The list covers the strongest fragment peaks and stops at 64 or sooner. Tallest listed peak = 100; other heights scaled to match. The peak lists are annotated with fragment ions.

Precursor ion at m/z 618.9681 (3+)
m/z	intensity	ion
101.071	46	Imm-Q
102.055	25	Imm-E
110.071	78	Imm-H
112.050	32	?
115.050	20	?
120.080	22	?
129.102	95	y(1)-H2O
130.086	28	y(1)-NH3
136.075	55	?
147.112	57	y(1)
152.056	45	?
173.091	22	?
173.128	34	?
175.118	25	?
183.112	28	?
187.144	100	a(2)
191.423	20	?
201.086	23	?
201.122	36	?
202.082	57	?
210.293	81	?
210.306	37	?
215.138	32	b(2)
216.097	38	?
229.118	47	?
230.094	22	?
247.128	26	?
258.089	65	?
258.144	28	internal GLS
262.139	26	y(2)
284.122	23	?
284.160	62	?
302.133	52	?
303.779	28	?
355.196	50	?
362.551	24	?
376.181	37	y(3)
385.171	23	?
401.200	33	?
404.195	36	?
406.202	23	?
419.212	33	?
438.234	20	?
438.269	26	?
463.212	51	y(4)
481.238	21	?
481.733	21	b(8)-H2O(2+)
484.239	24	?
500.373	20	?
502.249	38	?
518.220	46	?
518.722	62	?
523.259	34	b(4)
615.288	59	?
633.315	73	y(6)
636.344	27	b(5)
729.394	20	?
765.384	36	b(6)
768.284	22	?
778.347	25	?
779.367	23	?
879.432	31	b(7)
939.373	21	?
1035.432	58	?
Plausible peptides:
1) TINH[+57.0215]LENTNQGLSNDK	75%
2) other	25%

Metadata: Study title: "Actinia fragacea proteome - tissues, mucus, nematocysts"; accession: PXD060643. Sample origin: Actinia fragacea. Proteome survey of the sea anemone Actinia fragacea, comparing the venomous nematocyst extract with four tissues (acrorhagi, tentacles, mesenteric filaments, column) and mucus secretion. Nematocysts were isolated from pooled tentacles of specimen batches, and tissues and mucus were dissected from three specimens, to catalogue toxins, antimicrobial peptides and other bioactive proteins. Sample details: extract: SDT buffer protein extract, trypsin digest. Enzyme: trypsin. Mass spectrometer Q Exactive HF, fragmentation HCD.